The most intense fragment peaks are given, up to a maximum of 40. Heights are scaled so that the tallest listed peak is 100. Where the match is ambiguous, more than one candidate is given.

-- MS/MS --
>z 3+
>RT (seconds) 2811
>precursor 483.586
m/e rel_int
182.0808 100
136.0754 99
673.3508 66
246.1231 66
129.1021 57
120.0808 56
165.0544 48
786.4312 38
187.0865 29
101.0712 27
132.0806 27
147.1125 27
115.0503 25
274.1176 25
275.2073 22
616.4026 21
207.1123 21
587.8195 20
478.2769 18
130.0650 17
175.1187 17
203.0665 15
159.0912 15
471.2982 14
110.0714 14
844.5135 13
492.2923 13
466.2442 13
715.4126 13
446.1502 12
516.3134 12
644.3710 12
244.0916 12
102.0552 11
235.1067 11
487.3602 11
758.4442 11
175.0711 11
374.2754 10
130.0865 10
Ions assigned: 147.1125 (y1) | 516.3134 (y4) | 644.3710 (y5) | 715.4126 (y6) | 235.1067 (b2) | 129.1021 (y1-18) | 130.0865 (y1-17) | 207.1123 (a2) | 101.0712 (imm. Q) | 102.0552 (imm. E) | 136.0754 (imm. Y)
Top hit: AYEEQLAQLQQK
ID confidence: fairly high, 90%
Other candidates: none in contention
Molecular formula: C63H101N17O22 | Backbone bonds with an ion: 5 of 11 | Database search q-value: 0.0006 | Neutral mass: 1447.736 Da | Order not fixed by the main ion series: A1-Y2, E3-L6, L9-Q11

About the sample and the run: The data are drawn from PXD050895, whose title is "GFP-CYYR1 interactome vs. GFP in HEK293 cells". Species of origin: Homo sapiens. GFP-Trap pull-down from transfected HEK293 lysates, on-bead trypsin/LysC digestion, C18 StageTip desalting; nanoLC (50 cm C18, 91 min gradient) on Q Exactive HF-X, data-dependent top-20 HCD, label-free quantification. Conditions of this sample: strain: HEK293; material: cell lysate; extract: GFP-Trap affinity pull-down. Digested with trypsin. Acquisition details: instrument Q Exactive HF-X, fragmentation HCD.